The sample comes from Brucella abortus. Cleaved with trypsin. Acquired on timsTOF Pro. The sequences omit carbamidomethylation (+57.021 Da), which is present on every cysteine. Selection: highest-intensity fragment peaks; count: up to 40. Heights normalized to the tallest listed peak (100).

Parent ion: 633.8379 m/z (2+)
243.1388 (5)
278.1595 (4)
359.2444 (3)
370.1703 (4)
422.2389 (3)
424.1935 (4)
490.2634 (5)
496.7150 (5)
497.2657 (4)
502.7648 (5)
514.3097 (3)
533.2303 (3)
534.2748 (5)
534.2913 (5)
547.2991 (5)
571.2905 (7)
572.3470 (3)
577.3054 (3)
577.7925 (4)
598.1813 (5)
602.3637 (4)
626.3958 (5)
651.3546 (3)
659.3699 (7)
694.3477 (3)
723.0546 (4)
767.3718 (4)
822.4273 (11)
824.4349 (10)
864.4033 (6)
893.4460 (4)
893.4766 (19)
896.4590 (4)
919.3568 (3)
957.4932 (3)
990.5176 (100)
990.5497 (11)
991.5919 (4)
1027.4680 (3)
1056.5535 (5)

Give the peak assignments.
990.5176 is y9, 893.4766 is y8, 822.4273 is y7, 577.3054 is y10 2+, 359.2444 is y3

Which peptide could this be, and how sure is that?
{"LYPAGCFVLAR": 0.99}